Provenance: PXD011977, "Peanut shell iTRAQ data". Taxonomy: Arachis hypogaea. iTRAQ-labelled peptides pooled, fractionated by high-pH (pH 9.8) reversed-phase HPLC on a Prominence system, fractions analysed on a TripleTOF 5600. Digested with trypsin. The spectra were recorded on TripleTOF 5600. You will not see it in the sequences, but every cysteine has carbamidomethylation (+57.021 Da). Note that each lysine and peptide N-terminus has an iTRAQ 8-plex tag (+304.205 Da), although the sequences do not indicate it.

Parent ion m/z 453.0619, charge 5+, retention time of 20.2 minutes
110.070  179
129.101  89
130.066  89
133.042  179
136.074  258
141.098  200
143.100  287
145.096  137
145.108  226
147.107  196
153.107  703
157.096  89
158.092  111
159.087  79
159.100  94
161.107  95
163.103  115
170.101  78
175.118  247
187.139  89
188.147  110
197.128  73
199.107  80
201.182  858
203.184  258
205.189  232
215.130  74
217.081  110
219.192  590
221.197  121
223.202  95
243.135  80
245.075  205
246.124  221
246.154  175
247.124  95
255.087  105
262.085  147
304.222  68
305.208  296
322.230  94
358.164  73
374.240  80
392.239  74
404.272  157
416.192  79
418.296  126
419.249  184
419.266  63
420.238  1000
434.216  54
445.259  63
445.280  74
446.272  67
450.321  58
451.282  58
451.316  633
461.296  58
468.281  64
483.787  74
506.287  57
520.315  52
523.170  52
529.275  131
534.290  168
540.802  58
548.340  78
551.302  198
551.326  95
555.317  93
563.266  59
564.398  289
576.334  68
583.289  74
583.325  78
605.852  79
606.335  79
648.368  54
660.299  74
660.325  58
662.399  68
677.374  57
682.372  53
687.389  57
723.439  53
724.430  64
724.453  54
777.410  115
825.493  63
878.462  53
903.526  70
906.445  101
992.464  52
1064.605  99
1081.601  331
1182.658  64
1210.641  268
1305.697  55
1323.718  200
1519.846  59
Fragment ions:
451.316: y1
564.398: y2
724.430: y3
825.493: y4
648.368: y8++
420.238: b1
534.290: b2
483.787: b3++
1081.601: b4
1210.641: b5
1323.718: b6
1305.697: b6-H2O
1519.846: b8-H2O
392.239: a1
506.287: a2
1182.658: a5
677.374: internal KDE
133.042: immonium C(cam)
305.208: intact tag
Peptide: DNKDELLTCIK 99%
Calculated monoisotopic mass: 2260.2865 Da; Mass error: -5.9 ppm; Share of listed intensity explained: 27%; Observed mass: 2260.273 Da; Order taken from the database: none